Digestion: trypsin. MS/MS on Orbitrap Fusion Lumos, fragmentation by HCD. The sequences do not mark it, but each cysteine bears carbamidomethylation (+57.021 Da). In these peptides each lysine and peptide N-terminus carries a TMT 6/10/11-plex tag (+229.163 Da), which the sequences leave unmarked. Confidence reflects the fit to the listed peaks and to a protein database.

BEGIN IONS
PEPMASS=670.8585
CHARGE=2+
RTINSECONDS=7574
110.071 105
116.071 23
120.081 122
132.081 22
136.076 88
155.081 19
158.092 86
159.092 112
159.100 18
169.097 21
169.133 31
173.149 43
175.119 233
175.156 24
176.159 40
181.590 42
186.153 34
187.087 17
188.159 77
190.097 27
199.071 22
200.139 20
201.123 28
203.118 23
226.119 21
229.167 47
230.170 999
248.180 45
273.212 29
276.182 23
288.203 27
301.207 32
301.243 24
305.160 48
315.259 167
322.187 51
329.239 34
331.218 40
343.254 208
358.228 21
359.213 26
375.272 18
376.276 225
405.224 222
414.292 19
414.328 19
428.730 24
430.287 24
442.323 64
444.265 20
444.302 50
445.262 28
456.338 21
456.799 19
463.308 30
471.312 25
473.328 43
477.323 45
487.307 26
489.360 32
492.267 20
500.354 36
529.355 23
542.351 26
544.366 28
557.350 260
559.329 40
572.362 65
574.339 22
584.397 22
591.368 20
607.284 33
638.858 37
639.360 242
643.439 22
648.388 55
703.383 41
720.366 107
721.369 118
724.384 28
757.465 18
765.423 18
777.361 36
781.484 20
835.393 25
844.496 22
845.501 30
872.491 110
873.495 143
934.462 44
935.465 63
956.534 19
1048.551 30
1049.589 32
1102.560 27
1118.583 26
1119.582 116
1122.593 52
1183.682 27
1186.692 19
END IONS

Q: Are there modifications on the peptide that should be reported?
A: Yes, record oxidation on M7.

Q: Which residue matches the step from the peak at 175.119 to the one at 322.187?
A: The match is phenylalanine (F): gap 147.068, residue mass 147.068.

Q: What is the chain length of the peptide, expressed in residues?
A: The peptide has 9 residues.

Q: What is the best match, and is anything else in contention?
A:
1. IVDISDM[Oxidation]FR, 99%

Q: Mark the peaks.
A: 175.119 is y1 | 322.187 is y2 | 343.254 is b1 | 442.323 is b2 | 557.350 is b3 | 757.465 is b5 | 872.491 is b6 | 158.092 is y1-17 | 305.160 is y2-17 | 405.224 is y3-64 | 607.284 is y5-64 | 720.366 is y6-64 | 835.393 is y7-64 | 934.462 is y8-64 | 315.259 is a1 | 414.328 is a2 | 529.355 is a3 | 844.496 is a6 | 638.858 is prec-64^2+ | 120.081 is imm. F | 230.170 is tag ion

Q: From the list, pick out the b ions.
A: b1, b2, b3, b5 and b6.

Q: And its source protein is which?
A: Aspartate--tRNA ligase, mitochondrial (DARS2, A0A8D1CHY2), residues 339 to 347 (not unique: other genes encoding it, 4).